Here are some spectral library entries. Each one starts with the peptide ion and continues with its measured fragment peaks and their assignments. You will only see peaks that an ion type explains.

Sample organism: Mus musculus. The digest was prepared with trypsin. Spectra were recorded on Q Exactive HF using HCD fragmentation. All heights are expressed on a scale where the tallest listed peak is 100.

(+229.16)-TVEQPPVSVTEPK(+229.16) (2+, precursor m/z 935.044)
169.134	5	internal PV-CO
195.113	2	internal PP
197.128	3	internal PV
230.170	53	intact tag
266.150	3	internal PVS-H2O
284.161	3	internal PVS
294.181	10	internal PPV
303.222	8	a1
331.217	28	b1
376.275	13	y1
381.214	8	internal PPVS
383.228	1	internal PVSV
402.291	9	a2
430.286	16	b2
473.329	100	y2
480.282	5	internal PPVSV
531.335	10	a3
559.330	54	b3
581.331	2	internal PPVSVT
584.360	3	y3-H2O
602.371	5	y3
659.393	19	a4
669.378	2	b4-H2O
687.389	37	b4
703.421	12	y4
784.442	5	b5
802.490	1	y5
889.522	10	y6
980.557	2	b7
1085.639	8	y8
1182.697	14	y9
Assignment confidence: very high

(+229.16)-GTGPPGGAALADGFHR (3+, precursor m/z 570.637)
120.081	6	imm(F)
155.082	3	internal GP
157.109	2	y1-H2O
157.134	12	internal AL-CO
158.092	5	y1-NH3
175.119	35	y1
185.129	5	internal AL
200.103	3	internal GAA
212.103	5	internal PGG
230.170	17	intact tag
285.135	2	internal FH
287.192	5	b1
295.151	10	y2-NH3
309.155	2	internal GPPG
312.178	7	y2
342.156	5	internal GFH
360.244	6	a2
388.239	12	b2
417.266	5	a3
427.250	4	b3-H2O
445.261	100	b3
459.247	1	y3
499.241	7	y4-NH3
516.268	54	y4
542.313	9	b4
614.268	5	y5-NH3
631.295	21	y5
696.387	8	b6
702.332	24	y6
725.416	5	a7
753.409	46	b7
796.453	10	a8
815.416	9	y7
824.446	21	b8
867.488	4	a9
886.452	5	y8
895.484	14	b9
1071.530	3	y11
1168.582	2	y12
Assignment confidence: very high

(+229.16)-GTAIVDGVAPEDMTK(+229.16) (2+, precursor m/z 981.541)
230.170	100	intact tag
287.192	15	b1
342.130	24	internal PED
360.244	11	a2
376.276	44	y1
388.239	9	b2
431.281	9	a3
459.276	52	b3
477.324	12	y2
544.364	14	a4
572.360	54	b4
608.363	30	y3
786.456	37	b6
843.477	29	b7
942.547	12	b8
949.488	51	y6
1013.581	8	b9
1020.524	8	y7
Assignment confidence: very high

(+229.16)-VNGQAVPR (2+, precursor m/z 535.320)
158.093	14	y1-NH3
172.072	2	internal NG
175.119	34	y1
186.088	3	internal GQ
230.171	100	intact tag
254.162	2	y2-H2O
255.145	48	y2-NH3
257.125	3	internal GQA
272.172	40	y2
300.131	14	internal NGQ
301.244	15	a1
329.239	17	b1
354.213	3	y3-NH3
371.167	20	internal NGQA
371.240	3	y3
442.277	7	y4
443.281	17	b2
500.303	13	b3
600.367	13	a4
627.357	6	y6
628.362	60	b4
671.404	15	a5
699.400	53	b5
724.374	6	y7-NH3
741.401	20	y7
770.473	4	a6
798.467	9	b6
Assignment confidence: very high